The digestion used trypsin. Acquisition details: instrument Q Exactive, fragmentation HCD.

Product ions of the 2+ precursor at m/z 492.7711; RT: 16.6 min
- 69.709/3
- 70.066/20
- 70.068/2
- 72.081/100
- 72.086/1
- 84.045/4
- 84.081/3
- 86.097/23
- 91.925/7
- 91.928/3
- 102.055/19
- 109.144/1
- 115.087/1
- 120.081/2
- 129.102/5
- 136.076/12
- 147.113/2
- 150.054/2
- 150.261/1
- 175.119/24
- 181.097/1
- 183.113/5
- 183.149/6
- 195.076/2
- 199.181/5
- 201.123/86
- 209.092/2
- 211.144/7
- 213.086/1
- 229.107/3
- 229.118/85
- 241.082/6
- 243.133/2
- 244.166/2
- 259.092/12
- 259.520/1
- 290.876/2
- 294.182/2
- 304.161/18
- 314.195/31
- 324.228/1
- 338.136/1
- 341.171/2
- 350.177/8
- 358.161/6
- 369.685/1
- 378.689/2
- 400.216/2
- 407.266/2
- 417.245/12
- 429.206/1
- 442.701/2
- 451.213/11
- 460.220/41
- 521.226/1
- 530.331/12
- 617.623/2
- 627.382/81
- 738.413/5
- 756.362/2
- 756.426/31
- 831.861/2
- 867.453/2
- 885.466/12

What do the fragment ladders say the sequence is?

A neutral mass of 983.528 Da follows from the precursor at m/z 492.7711 with charge 2+.

y series, C-terminal residue first, counted from water plus a proton (19.018):
y1 175.119: +156.101 = R
y2 304.161: +129.042 = E
y3 417.245: +113.084 = L/I
y4 530.331: +113.086 = L/I
y5 627.382: +97.051 = P
y6 756.426: +129.044 = E
y7 885.466: +129.040 = E
Mass difference, last y ion to MH+: 99.07 = V

b ladder as read from the N-terminus, with a proton (1.007) as the base:
b2 229.118: +228.111 = a gap that could be D + L/I, or E + V, or M + P
b3 358.161: +129.043 = E

This spectrum was matched to VEEPLIER, which has a computed mass of 983.529 Da. These steps cannot tell L from I.

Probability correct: 99%
Labelled peaks:
immonium P	70.07
immonium V	72.08
immonium E-H2O	84.05
immonium L/I	86.10
immonium E	102.06
y1	175.12
internal PL-CO	183.15
a2	201.12
internal PL	211.14
b2	229.12
internal EE-H2O	241.08
internal IE	243.13
internal EE	259.09
y2	304.16
y5²⁺	314.20
internal PLI	324.23
b3	358.16
y3-NH3	400.22
y3	417.25
y4	530.33
y5	627.38
y6-H2O	738.41
y6	756.43
y7-H2O	867.45
y7	885.47